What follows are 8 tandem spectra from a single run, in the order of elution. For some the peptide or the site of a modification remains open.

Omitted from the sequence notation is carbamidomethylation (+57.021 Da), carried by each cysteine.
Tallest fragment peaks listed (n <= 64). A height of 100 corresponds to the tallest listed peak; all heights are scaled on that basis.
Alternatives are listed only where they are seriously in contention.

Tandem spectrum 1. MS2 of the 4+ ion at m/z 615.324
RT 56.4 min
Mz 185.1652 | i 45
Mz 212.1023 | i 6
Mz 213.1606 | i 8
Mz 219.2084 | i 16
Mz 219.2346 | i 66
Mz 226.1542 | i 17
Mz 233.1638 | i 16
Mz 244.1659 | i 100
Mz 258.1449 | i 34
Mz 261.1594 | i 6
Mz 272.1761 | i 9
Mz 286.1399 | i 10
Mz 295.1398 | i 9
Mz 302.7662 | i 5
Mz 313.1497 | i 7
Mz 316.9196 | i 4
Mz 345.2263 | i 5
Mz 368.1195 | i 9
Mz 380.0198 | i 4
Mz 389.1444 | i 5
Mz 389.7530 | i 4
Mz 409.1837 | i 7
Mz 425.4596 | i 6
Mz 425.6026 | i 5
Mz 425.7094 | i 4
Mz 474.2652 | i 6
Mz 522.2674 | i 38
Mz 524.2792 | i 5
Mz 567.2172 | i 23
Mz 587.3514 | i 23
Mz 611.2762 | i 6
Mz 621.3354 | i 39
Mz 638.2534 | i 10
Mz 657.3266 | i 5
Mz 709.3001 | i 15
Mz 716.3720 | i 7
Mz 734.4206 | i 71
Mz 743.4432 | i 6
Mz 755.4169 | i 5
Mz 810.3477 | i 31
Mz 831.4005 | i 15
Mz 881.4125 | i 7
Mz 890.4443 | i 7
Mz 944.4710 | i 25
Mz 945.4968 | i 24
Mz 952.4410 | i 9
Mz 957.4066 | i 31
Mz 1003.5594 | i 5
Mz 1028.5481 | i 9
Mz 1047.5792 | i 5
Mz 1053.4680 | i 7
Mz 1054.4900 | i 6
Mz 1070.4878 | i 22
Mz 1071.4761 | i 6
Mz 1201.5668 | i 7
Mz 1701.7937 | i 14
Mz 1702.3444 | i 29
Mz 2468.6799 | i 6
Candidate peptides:
* VIDGHVIPNTVIFTAAAQHDDPK (90%)
Identified fragments:
y2: 244.1659
y5: 611.2762
y8: 881.4125
y9: 952.4410
y12(2+): 657.3266
b2: 213.1606
b5: 522.2674
b6: 621.3354
b7: 734.4206
y2-H2O: 226.1542
b10-H2O: 1028.5481
a2: 185.1652
internal IDG: 286.1399
internal PNT-H2O: 295.1398
internal PNT: 313.1497
internal HDD: 368.1195
internal DGHV: 409.1837

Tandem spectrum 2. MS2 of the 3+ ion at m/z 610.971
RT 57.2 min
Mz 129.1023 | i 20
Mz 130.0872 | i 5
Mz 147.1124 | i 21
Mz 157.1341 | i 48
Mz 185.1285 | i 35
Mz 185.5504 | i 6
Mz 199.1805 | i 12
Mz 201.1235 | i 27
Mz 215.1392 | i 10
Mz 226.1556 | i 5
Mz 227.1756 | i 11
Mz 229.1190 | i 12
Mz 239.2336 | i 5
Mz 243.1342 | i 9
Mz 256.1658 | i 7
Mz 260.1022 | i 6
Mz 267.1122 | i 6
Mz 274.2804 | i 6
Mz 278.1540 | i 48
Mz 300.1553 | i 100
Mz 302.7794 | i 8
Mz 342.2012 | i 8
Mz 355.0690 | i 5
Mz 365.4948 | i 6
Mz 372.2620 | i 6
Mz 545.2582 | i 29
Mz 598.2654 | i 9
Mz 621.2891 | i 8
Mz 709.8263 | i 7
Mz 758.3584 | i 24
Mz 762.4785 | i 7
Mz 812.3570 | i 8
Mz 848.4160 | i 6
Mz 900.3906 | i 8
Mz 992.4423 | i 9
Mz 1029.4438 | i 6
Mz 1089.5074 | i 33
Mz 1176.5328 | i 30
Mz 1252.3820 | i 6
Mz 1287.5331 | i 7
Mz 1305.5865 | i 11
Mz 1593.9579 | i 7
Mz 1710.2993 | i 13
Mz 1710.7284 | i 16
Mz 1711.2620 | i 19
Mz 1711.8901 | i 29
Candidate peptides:
* LADLIESPSFHEVDMK (99%)
Identified fragments:
y1: 147.1124
y2: 278.1540
y5: 621.2891
y6: 758.3584
y8: 992.4423
y9: 1089.5074
y9(2+): 545.2582
y10: 1176.5328
y11: 1305.5865
y12(2+): 709.8263
b2: 185.1285
b3: 300.1553
y1-H2O: 129.1023
y1-NH3: 130.0872
a2: 157.1341
internal LI-CO: 199.1805
internal DL-CO: 201.1235
internal IE-CO: 215.1392
internal LI: 227.1756
internal DL: 229.1190
internal IE: 243.1342
internal DLI: 342.2012
internal PSFHE: 598.2654

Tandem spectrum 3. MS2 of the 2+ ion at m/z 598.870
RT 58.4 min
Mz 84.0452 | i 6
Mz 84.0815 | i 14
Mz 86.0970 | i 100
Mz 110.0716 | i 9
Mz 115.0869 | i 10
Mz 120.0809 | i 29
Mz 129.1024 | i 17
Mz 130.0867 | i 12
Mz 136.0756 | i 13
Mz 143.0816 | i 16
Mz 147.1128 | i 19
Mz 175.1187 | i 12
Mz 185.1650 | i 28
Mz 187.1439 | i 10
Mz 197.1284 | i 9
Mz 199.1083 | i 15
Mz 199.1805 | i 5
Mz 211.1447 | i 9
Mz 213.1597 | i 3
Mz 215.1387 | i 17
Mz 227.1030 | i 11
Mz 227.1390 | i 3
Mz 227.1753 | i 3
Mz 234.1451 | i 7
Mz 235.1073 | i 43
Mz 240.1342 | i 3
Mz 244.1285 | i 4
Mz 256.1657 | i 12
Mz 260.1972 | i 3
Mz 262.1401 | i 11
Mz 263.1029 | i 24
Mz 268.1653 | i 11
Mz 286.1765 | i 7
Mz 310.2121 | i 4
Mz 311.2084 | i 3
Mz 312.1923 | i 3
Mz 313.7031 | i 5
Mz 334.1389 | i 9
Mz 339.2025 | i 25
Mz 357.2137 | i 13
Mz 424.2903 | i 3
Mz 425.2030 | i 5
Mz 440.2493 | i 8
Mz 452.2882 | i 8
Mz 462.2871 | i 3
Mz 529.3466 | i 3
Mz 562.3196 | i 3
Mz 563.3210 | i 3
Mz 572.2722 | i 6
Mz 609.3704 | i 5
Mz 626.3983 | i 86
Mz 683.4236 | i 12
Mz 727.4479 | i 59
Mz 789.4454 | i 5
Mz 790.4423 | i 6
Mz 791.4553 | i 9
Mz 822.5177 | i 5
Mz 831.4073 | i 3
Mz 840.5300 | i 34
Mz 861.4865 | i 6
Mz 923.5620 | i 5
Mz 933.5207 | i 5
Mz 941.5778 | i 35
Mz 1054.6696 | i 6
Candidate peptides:
* AALTLTPAAVLR (99%)
Identified fragments:
y1: 175.1187
y5: 529.3466
y6: 626.3983
y6(2+): 313.7031
y7: 727.4479
y8: 840.5300
y9: 941.5778
y10: 1054.6696
b2: 143.0816
b3: 256.1657
b4: 357.2137
y6-NH3: 609.3704
y8-H2O: 822.5177
y9-H2O: 923.5620
y9-H2O(2+): 462.2871
b4-H2O: 339.2025
b5-H2O: 452.2882
a2: 115.0869
internal VL-CO: 185.1650
internal LT-CO: 187.1439
internal LT-H2O: 197.1284
internal TP: 199.1083
internal VL: 213.1597
internal LT: 215.1387
internal PAA: 240.1342
internal ALT-H2O: 268.1653
internal ALT: 286.1765
internal LTP: 312.1923
imm. L/I: 86.0970

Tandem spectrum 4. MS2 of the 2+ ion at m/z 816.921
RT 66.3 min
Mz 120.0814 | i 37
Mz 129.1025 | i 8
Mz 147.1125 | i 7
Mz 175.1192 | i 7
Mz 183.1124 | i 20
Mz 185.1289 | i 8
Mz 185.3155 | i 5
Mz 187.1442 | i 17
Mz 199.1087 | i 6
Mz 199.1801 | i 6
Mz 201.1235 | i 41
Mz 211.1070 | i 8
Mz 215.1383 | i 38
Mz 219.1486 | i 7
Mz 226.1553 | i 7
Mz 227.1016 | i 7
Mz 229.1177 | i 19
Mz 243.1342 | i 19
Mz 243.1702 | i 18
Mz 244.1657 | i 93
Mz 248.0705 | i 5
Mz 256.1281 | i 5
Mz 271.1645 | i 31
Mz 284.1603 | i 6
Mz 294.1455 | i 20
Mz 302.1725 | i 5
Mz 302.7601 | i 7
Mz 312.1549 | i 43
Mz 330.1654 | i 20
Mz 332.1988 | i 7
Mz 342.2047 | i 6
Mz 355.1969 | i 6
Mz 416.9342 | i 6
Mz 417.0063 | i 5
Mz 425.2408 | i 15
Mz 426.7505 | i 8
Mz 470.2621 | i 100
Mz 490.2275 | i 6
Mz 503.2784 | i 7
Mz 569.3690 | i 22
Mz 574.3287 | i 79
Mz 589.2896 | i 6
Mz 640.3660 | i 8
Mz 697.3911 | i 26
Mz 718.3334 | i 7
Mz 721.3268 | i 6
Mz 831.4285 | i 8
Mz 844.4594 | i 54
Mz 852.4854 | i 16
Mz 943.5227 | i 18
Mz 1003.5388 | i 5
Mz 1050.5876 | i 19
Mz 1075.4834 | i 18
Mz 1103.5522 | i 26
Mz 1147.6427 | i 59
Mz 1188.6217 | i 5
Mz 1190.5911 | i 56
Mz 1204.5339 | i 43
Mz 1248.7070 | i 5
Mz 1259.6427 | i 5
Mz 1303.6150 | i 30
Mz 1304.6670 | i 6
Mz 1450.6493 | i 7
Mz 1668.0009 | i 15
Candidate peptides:
* EVTLSCVFGGIPEPK (99%)
Identified fragments:
y1: 147.1125
y2: 244.1657
y4: 470.2621
y6: 640.3660
y7: 697.3911
y8: 844.4594
y9: 943.5227
y10: 1103.5522
y11: 1190.5911
b2: 229.1177
b3: 330.1654
y1-H2O: 129.1025
y2-H2O: 226.1553
y3-H2O: 355.1969
b2-H2O: 211.1070
b3-H2O: 312.1549
b4-H2O: 425.2408
a2: 201.1235
a3: 302.1725
internal TL-CO: 187.1442
internal PE-CO: 199.1087
internal TL: 215.1383
internal PE: 227.1016
internal SC: 248.0705
imm. F: 120.0814
Further peaks fit a co-eluting peptide: LAFVEDELEVAEDR, charge 2, m/z 817.90; its peaks: y1 175.1192, b2 185.1289, b3 332.1988, y4 490.2275, y5 589.2896, y6 718.3334, y9 1075.4834, y10 1204.5339

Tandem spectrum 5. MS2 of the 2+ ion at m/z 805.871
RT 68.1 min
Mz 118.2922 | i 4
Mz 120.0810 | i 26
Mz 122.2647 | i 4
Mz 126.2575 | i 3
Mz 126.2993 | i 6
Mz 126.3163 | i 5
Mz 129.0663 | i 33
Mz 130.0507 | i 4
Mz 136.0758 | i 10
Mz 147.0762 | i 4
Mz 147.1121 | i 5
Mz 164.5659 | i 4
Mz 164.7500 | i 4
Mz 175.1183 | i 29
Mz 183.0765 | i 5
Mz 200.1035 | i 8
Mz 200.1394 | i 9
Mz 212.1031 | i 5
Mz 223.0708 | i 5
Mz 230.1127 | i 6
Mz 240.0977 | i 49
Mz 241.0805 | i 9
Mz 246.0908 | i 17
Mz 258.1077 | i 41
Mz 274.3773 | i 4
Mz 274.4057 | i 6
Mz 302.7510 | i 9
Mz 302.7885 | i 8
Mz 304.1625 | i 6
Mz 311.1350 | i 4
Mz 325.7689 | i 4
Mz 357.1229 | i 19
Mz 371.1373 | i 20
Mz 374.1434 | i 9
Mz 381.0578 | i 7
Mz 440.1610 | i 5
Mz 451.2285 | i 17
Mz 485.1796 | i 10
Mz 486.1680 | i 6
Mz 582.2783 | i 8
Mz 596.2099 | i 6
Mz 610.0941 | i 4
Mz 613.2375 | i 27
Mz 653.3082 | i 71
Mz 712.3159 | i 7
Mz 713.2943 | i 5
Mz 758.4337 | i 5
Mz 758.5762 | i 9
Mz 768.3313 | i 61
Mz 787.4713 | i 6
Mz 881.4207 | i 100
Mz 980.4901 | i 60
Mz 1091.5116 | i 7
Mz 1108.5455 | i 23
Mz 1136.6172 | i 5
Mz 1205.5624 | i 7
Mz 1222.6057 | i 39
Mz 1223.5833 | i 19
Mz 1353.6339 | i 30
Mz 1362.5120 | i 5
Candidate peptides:
* EQMNQVLDAMFER (99%)
Identified fragments:
y1: 175.1183
y2: 304.1625
y3: 451.2285
y4: 582.2783
y5: 653.3082
y6: 768.3313
y7: 881.4207
y8: 980.4901
y9: 1108.5455
y10: 1222.6057
y11: 1353.6339
b2: 258.1077
y9-NH3: 1091.5116
y10-NH3: 1205.5624
b2-H2O: 240.0977
b2-NH3: 241.0805
b3-H2O: 371.1373
b4-H2O: 485.1796
b4-NH3: 486.1680
b5-H2O: 613.2375
b6-H2O: 712.3159
b6-NH3: 713.2943
a2: 230.1127
internal MN: 246.0908
imm. F: 120.0810

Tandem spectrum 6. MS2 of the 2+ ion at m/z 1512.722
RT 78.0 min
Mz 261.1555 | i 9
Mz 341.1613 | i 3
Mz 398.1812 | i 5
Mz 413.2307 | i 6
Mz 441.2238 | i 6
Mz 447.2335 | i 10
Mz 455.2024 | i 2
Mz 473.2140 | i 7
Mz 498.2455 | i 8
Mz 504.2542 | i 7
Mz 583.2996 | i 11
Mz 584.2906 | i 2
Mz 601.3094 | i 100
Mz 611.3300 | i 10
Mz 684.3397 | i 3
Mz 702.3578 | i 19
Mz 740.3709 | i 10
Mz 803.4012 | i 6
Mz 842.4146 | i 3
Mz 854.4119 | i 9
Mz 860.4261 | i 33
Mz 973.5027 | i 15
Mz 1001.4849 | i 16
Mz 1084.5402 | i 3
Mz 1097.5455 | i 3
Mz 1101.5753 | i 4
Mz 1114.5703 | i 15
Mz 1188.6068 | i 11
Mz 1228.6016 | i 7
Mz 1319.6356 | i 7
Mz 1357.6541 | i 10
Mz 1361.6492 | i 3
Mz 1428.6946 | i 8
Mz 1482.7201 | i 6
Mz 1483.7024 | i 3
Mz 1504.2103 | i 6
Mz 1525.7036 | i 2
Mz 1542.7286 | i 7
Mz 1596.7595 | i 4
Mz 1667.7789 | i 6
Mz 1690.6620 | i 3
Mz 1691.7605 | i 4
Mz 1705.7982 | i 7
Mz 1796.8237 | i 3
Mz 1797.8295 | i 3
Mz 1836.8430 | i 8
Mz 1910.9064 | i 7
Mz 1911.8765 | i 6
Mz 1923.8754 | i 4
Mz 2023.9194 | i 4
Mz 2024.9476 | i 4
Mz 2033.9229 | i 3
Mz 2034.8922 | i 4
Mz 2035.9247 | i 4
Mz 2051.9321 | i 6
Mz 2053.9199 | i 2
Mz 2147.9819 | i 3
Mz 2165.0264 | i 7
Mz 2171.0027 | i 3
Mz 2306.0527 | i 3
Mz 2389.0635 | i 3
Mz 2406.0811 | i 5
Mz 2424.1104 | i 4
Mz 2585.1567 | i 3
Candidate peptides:
* GVFHGLENFINEANYMSQIGTTPGWGGK (99%)
Identified fragments:
y3: 261.1555
y4: 447.2335
y5: 504.2542
y6: 601.3094
y7: 702.3578
y8: 803.4012
y9: 860.4261
y10: 973.5027
y11: 1101.5753
y12: 1188.6068
y13: 1319.6356
y14: 1482.7201
y15: 1596.7595
y16: 1667.7789
y17: 1796.8237
y18: 1910.9064
y19: 2023.9194
y20: 2171.0027
b4: 441.2238
b5: 498.2455
b6: 611.3300
b7: 740.3709
b8: 854.4119
b9: 1001.4849
b10: 1114.5703
b11: 1228.6016
b12: 1357.6541
b13: 1428.6946
b14: 1542.7286
b15: 1705.7982
b16: 1836.8430
b17: 1923.8754
b18: 2051.9321
b19: 2165.0264
b22: 2424.1104
y6-NH3: 584.2906
y7-H2O: 684.3397
y9-H2O: 842.4146
y11-NH3: 1084.5402
b10-NH3: 1097.5455
b14-NH3: 1525.7036
b18-H2O: 2033.9229
b18-NH3: 2034.8922
b19-NH3: 2147.9819
b21-NH3: 2306.0527
b22-H2O: 2406.0811
a4: 413.2307
precursor-NH3(2+): 1504.2103
internal PGW: 341.1613
internal PGWG: 398.1812
internal PGWGG: 455.2024
y17 iso1: 1797.8295

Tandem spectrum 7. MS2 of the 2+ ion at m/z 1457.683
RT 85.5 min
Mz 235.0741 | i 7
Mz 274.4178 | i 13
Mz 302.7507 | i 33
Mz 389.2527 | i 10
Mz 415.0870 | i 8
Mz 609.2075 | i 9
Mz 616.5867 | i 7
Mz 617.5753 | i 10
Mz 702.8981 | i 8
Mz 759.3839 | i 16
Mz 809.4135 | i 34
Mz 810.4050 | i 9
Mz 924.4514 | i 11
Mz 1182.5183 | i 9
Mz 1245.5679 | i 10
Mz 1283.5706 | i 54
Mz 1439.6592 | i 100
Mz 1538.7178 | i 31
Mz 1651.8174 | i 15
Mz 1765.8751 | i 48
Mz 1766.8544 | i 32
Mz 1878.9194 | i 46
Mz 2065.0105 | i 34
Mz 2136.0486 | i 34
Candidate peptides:
* M(ox)SMQDGIAWLNLVGVTEEDAGEYTLR (75%)
* MSM(ox)QDGIAWLNLVGVTEEDAGEYTLR (20%)
The fragments leave the site open.
Identified fragments, assuming the first:
y3: 389.2527
y7: 809.4135
y8: 924.4514
y10: 1182.5183
y11: 1283.5706
y13: 1439.6592
y14: 1538.7178
y15: 1651.8174
y16: 1765.8751
y17: 1878.9194
y18: 2065.0105
y19: 2136.0486
b2: 235.0741
b5: 609.2075

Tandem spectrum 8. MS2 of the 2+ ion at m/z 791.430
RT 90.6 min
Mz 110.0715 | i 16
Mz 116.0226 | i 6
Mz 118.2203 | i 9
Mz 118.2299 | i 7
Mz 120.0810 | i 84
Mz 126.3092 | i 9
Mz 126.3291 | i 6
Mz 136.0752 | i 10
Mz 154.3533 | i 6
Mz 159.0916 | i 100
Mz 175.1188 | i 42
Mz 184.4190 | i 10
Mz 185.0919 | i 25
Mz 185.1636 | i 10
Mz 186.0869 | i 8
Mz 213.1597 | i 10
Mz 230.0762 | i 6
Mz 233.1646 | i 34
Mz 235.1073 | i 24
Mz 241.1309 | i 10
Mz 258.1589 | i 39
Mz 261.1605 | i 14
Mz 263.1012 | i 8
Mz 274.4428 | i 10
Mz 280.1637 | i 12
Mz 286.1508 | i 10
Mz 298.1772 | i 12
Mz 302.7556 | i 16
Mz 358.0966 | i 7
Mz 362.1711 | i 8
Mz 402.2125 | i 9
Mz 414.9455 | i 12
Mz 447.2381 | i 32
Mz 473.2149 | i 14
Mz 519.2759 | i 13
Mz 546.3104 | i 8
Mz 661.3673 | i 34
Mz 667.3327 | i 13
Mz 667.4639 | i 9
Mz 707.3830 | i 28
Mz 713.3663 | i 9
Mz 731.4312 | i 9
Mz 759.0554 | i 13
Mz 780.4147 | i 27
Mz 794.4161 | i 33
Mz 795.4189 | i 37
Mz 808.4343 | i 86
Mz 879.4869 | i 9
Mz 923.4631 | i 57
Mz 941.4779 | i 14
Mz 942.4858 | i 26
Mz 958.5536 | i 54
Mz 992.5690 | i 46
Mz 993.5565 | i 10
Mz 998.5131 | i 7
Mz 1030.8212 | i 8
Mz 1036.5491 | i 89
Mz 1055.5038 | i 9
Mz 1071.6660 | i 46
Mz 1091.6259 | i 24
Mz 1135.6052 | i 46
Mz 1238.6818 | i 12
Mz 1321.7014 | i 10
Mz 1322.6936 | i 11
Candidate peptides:
* FLWVIDFPLFER (99%)
Identified fragments:
y1: 175.1188
y5: 661.3673
y6: 808.4343
y7: 923.4631
y8: 1036.5491
y9: 1135.6052
y10: 1321.7014
b2: 261.1605
b3: 447.2381
b4: 546.3104
y2-H2O: 286.1508
a2: 233.1646
internal VI-CO: 185.1636
internal VI: 213.1597
internal DF-CO: 235.1073
internal DF: 263.1012
imm. F: 120.0810
imm. W: 159.0916
y10 iso1: 1322.6936

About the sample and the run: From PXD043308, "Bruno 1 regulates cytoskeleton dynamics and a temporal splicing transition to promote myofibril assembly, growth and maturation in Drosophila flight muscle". organism=Drosophila melanogaster. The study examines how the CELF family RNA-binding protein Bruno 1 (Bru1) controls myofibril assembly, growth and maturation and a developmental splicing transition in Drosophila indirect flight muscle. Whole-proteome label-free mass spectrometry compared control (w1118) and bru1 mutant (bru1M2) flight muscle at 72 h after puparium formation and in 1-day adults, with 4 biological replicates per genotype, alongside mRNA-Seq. Experimental condition: material: flight muscle. Digested with trypsin. Run on Q Exactive HF, fragmented with HCD.